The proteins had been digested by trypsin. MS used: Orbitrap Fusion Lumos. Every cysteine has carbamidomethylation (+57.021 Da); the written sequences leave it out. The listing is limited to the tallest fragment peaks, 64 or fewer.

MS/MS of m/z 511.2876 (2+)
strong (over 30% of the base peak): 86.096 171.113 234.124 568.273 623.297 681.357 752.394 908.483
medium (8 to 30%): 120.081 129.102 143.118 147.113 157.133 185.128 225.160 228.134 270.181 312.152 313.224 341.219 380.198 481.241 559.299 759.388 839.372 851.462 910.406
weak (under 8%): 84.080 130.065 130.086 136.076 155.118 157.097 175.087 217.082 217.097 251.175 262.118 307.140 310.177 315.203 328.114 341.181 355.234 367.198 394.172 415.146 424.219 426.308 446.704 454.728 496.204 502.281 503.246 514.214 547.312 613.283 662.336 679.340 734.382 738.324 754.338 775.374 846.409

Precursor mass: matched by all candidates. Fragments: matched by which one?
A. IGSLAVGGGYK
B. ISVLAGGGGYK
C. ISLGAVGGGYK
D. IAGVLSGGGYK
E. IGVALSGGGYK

IGVALSGGGYK, labeled E.

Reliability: 99%
Peak identities: 147.11 (y1), 310.18 (y2), 367.20 (y3), 424.22 (y4), 481.24 (y5), 568.27 (y6), 681.36 (y7), 341.18 (y7++), 752.39 (y8), 851.46 (y9), 908.48 (y10), 171.11 (b2), 270.18 (b3), 341.22 (b4), 129.10 (y1-H2O), 130.09 (y1-NH3), 734.38 (y8-H2O), 143.12 (a2), 313.22 (a4), 502.28 (precursor-H2O++), 157.10 (int(GV)), 228.13 (int(GVA)), 84.08 (K-NH3 immonium), 86.10 (L/I immonium), 136.08 (Y immonium)
Further peaks fit a co-eluting peptide: IATDPFM(ox)GR (2+), giving 185.13 (b2), 623.30 (y5), 738.32 (y6), 839.37 (y7), 910.41 (y8)